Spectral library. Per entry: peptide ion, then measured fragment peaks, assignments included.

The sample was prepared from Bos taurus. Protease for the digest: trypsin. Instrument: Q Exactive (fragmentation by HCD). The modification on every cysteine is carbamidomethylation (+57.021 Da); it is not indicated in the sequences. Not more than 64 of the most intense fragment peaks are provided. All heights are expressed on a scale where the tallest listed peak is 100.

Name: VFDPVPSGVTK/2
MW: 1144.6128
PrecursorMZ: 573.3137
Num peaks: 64
143.118 6
147.113 3 y1
157.134 16
169.133 16 internal PV-CO
171.113 6
175.119 2
185.092 3 internal PS
185.128 6
197.128 16 internal PV
201.124 1 internal VT
213.087 4 internal DP
219.149 63 a2
242.150 10
247.144 22 b2
248.163 5 y2
249.160 2
263.103 7 internal FD
294.672 2 y6²⁺
296.197 3
303.998 3
310.176 2
311.178 2
312.156 7 internal DPV
313.189 3
341.182 8 internal VPSG
362.171 20 b3
379.209 2
388.154 2
392.732 13 y8²⁺
404.251 3 y4
424.221 2
434.757 2
442.228 3 internal PSGVT
450.243 3 y9²⁺
456.210 2
459.247 3
460.252 3
491.281 2 y5
537.301 5 internal PVPSGV
542.274 2
570.325 5 y6-H2O
588.335 100 y6
638.360 2
644.860 2
652.328 3
671.382 2
672.389 2
673.307 6
687.405 8 y7
703.377 5
766.448 2 y8-H2O
773.383 2
784.457 84 y8
788.342 3
790.405 17
868.510 3
875.371 4
881.471 2 y9-H2O
882.467 3
899.483 45 y9
903.489 6
962.402 24
974.527 4
1046.549 6 y10
Estimated confidence: 0.99